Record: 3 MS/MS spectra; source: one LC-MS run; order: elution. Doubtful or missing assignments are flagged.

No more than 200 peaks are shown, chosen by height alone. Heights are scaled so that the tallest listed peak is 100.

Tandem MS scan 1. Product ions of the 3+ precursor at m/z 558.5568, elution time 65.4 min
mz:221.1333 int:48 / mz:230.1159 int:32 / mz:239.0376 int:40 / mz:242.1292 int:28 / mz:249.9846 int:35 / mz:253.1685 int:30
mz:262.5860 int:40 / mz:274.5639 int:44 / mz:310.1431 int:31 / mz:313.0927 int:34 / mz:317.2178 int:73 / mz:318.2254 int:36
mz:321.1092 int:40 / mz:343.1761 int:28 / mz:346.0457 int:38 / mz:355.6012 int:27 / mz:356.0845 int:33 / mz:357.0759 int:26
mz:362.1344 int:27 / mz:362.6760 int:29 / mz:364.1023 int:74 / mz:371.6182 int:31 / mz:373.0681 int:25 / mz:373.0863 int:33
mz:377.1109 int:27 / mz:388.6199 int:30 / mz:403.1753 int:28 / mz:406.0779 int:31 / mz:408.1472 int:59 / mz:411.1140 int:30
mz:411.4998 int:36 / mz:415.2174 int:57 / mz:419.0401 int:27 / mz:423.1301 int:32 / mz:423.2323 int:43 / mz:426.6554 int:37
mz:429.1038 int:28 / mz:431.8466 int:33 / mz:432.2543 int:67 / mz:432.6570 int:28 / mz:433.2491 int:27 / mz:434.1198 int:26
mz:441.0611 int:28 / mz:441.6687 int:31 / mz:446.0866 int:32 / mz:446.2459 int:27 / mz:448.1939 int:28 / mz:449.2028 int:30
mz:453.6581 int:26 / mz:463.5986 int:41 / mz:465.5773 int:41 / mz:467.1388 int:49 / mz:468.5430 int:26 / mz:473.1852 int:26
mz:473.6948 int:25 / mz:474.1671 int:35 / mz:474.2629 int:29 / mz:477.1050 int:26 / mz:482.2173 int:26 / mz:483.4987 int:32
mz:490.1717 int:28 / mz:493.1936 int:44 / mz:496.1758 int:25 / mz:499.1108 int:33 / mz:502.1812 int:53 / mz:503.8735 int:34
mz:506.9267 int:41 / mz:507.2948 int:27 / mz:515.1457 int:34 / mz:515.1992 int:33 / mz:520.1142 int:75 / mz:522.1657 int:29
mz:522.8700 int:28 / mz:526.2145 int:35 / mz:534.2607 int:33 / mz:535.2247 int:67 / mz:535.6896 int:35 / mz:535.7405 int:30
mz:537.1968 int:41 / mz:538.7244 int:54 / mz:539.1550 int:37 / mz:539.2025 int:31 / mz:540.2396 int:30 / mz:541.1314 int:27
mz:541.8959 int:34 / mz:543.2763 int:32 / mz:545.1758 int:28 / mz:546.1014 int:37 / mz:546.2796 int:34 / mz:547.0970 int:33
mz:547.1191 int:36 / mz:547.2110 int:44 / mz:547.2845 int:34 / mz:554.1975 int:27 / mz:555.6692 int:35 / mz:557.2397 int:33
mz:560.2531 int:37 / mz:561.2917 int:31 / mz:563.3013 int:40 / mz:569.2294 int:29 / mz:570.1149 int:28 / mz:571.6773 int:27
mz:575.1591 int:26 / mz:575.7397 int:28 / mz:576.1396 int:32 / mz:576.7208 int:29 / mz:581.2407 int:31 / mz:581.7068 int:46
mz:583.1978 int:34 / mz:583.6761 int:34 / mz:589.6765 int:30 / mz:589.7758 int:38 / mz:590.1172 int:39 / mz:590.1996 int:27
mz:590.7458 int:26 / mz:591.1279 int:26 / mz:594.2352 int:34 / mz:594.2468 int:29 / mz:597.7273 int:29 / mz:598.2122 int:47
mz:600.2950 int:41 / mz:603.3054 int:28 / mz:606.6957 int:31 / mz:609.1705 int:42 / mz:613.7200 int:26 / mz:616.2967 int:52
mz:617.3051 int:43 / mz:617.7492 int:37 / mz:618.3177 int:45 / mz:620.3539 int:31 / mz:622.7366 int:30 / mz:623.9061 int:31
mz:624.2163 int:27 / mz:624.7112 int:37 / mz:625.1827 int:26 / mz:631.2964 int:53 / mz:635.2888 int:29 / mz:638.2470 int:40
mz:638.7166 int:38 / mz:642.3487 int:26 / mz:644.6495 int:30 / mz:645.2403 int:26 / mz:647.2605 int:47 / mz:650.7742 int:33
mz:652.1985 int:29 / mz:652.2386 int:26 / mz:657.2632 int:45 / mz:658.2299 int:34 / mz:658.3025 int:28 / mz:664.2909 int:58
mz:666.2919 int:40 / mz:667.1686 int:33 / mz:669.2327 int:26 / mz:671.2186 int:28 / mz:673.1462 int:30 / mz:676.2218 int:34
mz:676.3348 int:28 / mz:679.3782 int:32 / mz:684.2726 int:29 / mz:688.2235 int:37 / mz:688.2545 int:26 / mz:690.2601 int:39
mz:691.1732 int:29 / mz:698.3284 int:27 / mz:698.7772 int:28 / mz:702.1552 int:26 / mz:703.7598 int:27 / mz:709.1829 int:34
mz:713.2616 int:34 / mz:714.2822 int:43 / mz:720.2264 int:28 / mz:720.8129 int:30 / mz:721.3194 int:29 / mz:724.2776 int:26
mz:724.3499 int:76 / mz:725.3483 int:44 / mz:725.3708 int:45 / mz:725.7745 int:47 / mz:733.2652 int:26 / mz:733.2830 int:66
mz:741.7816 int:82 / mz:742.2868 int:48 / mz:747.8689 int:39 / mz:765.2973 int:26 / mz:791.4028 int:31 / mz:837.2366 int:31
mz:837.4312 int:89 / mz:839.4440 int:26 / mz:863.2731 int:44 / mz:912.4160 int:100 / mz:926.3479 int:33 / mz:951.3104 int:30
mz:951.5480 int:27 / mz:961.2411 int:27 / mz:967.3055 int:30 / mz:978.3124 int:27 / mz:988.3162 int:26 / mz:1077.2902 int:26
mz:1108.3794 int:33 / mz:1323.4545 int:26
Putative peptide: FTDEYQLYEDIGK and an iron(III) ion in place of three protons (+52.911 Da), position not fixed by the fragments (40%)
What each peak is: 317.2178 = y3, 561.2917 = y5, 724.3499 = y6, 362.6760 = y6²⁺, 837.4312 = y7, 713.2616 = y11²⁺, 546.1014 = b4, 415.2174 = y4-NH3, 543.2763 = y5-H2O, 725.3483 = y6+i

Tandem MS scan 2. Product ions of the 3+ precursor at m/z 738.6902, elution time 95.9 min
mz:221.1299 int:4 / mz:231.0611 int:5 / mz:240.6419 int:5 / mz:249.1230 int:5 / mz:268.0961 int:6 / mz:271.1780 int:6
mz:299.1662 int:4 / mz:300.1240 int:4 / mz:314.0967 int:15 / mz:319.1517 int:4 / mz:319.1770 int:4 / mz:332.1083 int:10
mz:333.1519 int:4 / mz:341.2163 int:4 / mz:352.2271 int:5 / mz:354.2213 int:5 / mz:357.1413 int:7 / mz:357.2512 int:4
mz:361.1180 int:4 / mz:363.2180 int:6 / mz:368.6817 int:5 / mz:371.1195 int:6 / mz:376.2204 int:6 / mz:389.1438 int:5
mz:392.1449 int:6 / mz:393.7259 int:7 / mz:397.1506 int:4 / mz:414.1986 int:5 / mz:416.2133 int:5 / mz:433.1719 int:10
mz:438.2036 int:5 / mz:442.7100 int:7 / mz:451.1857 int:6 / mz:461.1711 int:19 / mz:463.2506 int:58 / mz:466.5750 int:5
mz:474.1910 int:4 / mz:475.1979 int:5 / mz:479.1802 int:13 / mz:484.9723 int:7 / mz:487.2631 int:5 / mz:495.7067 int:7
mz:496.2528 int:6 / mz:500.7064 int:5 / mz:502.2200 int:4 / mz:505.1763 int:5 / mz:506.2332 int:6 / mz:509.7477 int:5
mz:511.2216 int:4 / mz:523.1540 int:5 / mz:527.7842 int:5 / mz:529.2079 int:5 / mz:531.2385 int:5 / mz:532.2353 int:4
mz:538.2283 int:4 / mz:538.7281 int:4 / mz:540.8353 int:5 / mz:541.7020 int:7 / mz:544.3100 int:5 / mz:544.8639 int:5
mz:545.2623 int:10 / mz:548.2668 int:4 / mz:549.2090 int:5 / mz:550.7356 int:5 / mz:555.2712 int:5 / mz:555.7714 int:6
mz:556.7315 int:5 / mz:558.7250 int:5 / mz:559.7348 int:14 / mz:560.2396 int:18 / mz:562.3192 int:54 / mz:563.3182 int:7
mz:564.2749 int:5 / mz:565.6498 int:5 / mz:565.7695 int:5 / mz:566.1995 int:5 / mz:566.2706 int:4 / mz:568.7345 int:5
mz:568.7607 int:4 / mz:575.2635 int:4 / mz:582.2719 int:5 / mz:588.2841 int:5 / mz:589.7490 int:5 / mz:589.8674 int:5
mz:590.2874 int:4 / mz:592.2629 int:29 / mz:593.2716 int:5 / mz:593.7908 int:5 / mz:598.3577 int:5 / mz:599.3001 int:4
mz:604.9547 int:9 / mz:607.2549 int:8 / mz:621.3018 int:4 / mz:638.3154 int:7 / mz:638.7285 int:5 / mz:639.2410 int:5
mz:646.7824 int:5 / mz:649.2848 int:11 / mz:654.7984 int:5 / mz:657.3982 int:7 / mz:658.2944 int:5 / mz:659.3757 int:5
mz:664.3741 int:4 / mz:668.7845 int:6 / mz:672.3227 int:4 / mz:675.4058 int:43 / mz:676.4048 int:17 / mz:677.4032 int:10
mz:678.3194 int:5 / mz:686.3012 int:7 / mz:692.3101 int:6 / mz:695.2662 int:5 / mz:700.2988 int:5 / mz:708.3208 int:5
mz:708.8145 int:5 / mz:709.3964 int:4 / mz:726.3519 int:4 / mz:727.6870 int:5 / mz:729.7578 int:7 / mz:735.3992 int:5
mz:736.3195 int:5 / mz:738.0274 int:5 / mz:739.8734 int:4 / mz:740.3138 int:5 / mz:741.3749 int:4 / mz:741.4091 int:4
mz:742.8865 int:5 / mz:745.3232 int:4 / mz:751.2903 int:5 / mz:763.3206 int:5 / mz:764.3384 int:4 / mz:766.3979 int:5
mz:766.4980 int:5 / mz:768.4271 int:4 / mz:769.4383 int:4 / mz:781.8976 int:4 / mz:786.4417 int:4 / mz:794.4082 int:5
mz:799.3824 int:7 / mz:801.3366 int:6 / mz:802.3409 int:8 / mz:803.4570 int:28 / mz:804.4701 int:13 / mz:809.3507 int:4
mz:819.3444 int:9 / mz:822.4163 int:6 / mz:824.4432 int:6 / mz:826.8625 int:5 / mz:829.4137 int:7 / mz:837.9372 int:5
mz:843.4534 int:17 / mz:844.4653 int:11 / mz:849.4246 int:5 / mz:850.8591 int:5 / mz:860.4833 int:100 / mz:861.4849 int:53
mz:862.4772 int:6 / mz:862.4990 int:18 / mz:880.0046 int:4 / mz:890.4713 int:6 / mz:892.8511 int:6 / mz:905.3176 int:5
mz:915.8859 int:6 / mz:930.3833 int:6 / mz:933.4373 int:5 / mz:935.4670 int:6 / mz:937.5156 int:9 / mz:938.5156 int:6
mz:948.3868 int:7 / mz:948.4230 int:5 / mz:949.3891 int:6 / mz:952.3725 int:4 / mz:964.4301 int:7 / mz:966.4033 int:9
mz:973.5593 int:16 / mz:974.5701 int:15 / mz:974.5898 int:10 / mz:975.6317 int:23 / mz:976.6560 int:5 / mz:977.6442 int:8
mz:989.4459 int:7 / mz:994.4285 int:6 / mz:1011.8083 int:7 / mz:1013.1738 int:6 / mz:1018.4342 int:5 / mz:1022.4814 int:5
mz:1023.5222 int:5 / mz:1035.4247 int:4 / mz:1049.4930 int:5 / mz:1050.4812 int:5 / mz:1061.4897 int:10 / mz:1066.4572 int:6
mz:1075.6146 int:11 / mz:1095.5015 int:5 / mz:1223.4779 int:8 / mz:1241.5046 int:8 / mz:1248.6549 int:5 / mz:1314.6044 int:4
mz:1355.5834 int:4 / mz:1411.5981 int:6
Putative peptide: N[Deamidated]DTFLGSTEC[Propionamide]TLGQIVSQTK (98%)
Error: -1.5 ppm; Backbone bonds with an ion: 14 of 19
What each peak is: 376.2204 = y3, 463.2506 = y4, 562.3192 = y5, 675.4058 = y6, 803.4570 = y7, 860.4833 = y8, 973.5593 = y9, 1248.6549 = y11, 231.0611 = b2, 332.1083 = b3, 479.1802 = b4, 592.2629 = b5, 649.2848 = b6, 736.3195 = b7, 966.4033 = b9, 1241.5046 = b11, 1411.5981 = b13, 544.3100 = y5-H2O, 657.3982 = y6-H2O, 786.4417 = y7-NH3, 393.7259 = y7-NH3²⁺, 843.4534 = y8-NH3, 314.0967 = b3-H2O, 461.1711 = b4-H2O, 819.3444 = b8-H2O, 948.3868 = b9-H2O, 1223.4779 = b11-H2O, 451.1857 = a4, 708.3208 = a7, 221.1299 = internal-TF-CO, 249.1230 = internal-TF, 341.2163 = internal-QIV, 416.2133 = internal-VSQT, 563.3182 = y5+i, 593.2716 = b5+i, 676.4048 = y6+i, 677.4032 = y6+2i, 861.4849 = y8+i, 949.3891 = b9-H2O+i, 974.5701 = y9+i

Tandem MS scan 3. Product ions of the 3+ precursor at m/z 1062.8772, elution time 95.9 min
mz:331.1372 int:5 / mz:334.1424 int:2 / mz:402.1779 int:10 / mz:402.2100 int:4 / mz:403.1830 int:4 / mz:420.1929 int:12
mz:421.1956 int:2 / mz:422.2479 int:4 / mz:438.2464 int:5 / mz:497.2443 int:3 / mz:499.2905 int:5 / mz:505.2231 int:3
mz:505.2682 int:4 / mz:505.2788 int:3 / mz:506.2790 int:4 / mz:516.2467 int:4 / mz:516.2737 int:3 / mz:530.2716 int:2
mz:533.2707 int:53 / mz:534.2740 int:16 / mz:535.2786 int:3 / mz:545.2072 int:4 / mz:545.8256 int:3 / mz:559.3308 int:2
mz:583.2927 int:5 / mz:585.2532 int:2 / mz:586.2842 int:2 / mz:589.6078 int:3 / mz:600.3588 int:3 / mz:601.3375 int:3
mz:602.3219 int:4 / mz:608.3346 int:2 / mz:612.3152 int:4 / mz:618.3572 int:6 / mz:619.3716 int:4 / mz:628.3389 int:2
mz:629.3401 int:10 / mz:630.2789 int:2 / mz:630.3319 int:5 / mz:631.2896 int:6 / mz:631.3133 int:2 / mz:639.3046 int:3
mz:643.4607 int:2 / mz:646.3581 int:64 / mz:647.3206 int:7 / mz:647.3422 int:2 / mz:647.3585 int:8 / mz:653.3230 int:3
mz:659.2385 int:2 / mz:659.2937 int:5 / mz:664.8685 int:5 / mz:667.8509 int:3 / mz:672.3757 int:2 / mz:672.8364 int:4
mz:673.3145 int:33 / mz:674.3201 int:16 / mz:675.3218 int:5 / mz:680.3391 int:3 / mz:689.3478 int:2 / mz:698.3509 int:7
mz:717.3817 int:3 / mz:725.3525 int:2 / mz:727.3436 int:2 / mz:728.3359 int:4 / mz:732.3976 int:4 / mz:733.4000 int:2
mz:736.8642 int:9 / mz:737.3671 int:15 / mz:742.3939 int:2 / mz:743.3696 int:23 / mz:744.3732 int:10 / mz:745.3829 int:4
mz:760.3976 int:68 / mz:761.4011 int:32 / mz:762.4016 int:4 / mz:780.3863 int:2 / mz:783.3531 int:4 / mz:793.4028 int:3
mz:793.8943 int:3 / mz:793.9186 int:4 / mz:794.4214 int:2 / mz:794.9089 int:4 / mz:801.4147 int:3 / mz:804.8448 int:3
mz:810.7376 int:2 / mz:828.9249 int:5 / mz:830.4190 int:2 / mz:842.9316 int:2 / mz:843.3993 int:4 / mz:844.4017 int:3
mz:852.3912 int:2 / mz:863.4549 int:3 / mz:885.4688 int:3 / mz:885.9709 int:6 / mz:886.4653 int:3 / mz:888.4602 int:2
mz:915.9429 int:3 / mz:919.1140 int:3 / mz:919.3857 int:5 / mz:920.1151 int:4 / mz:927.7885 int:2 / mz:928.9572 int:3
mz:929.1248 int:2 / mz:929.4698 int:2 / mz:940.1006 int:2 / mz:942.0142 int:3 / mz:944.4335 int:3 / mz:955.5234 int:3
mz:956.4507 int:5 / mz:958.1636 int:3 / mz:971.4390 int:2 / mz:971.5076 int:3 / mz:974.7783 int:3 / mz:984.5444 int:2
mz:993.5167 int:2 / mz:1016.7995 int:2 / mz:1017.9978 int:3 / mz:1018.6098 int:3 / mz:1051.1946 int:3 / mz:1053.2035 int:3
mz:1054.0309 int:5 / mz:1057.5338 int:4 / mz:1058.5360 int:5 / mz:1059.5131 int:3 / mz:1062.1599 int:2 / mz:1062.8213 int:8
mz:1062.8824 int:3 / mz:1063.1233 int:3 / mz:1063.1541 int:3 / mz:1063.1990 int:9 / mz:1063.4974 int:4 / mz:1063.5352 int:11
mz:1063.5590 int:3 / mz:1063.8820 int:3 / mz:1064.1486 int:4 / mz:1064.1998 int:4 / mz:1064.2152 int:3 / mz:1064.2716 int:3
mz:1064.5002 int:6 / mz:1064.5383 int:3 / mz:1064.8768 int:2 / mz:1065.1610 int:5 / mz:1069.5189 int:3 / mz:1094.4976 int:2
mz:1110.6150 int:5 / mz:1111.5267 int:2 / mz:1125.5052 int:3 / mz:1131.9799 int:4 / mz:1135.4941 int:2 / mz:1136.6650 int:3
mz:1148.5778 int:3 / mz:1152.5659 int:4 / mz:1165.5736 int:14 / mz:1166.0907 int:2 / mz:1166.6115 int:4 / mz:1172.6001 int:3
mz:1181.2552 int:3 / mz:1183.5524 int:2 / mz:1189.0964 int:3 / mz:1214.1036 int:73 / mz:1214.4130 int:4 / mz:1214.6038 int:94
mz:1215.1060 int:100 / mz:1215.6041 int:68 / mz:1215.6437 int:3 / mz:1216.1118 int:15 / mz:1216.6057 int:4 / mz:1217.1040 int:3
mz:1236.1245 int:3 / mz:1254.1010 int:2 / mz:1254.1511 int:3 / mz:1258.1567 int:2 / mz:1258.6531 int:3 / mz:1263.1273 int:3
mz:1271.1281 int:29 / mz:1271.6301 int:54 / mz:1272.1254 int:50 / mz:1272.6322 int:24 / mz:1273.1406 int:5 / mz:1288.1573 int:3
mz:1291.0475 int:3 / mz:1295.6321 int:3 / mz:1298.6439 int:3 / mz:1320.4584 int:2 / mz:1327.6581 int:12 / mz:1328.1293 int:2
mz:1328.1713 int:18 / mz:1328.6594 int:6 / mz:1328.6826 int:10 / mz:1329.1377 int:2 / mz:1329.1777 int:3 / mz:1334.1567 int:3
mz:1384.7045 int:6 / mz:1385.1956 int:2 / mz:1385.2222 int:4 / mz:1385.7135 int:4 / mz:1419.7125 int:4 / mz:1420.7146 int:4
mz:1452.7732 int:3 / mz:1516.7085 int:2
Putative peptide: NFSAIINPPQAC[Trioxidation]ILAIGASEDKLVPADNEK (35%)
What each peak is: 505.2231 = y4, 673.3145 = y6, 885.4688 = y8, 672.8364 = y12²⁺, 736.8642 = y14²⁺, 793.4028 = y15²⁺, 828.9249 = y16²⁺, 942.0142 = y18²⁺, 1165.5736 = y22²⁺, 1214.1036 = y23²⁺, 1271.1281 = y24²⁺, 1327.6581 = y25²⁺, 1419.7125 = y27²⁺, 420.1929 = b4, 533.2707 = b5, 646.3581 = b6, 760.3976 = b7, 331.1372 = b3-H2O, 402.1779 = b4-H2O, 516.2467 = b5-NH3, 628.3389 = b6-H2O, 742.3939 = b7-H2O, 743.3696 = b7-NH3, 505.2788 = a5, 618.3572 = a6, 674.3201 = internal-PQAC[Trioxidation]IL, 403.1830 = b4-H2O+i, 421.1956 = b4+i, 534.2740 = b5+i, 535.2786 = b5+2i, 647.3585 = b6+i, 675.3218 = internal-PQAC[Trioxidation]IL+i, 737.3671 = y14²⁺+i, 744.3732 = b7-NH3+i, 745.3829 = b7-NH3+2i, 761.4011 = b7+i, 762.4016 = b7+2i, 886.4653 = y8+i, 1214.6038 = y23²⁺+i, 1215.1060 = y23²⁺+2i, 1215.6041 = y23²⁺+3i, 1271.6301 = y24²⁺+i, 1272.1254 = y24²⁺+2i, 1272.6322 = y24²⁺+3i, 1328.1713 = y25²⁺+i, 1328.6826 = y25²⁺+2i, 1329.1777 = y25²⁺+3i

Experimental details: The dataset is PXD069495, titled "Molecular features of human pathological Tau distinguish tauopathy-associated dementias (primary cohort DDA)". The sample originates from Homo sapiens. Sample conditions: material: cerebral cortex; clinical group: chronic traumatic encephalopathy; extract: sarkosyl-insoluble fraction. Protease used: trypsin. Tandem mass spectra were obtained on timsTOF Pro.